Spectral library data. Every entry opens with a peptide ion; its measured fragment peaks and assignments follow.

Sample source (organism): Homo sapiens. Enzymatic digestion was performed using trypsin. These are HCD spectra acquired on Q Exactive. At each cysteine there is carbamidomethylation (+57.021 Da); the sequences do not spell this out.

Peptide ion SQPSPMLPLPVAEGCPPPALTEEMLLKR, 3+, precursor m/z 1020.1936
113.393 3
126.055 6
133.043 4 Imm-C(cam)
157.097 5 int(PS-CO)
167.081 4 int(PS-H2O)
167.117 3 int(PP-CO)
169.097 3 int(PA)
169.133 8 int(PV-CO)
175.119 10 y1+
181.060 14
183.148 6 int(LP-CO)
185.091 11 int(PS)
187.143 4
188.103 3 a2+
195.112 4 int(PP)
197.127 7 int(PV)
199.070 6 b2-NH3+
201.105 7 int(PM-CO)
211.143 6 int(LP)
216.097 67 b2+
225.838 8
229.099 10 int(PM)
264.133 5
268.163 6 int(PVA)
342.184 9 int(PML)
397.206 4 int(PVAE)
400.181 13 b4+
413.183 11 int(PSPM)
498.274 3
526.267 16 int(PSPML)
607.345 3 int(PLPVAE)
614.262 5 int(PVAEGC)
650.867 4 y11++
660.420 3 y5+
699.395 11 y12++
723.349 4 b7-H2O+
736.400 8
741.355 9 b7+
747.919 34 y13++
789.463 4 y6+
824.393 5
887.136 10
918.501 3 y7+
948.498 100 y26+++
950.486 4
956.479 3 y17++
1014.188 3 parent-H2O+++
1014.521 10 parent-NH3+++
1054.549 9 y19++
1132.641 5 y9+
1159.609 28 y21++
1161.627 5
1203.670 4 y10+
1216.155 4 y22++
1216.648 7 y22++ M+1
1300.726 12 y11+
1330.203 27 y24++
1349.658 4
1373.713 3 y25++
1397.778 12 y12+
1399.757 5
1422.241 36 y26++
1494.829 26 y13+
1711.883 4 y15+
Estimated probability: 99%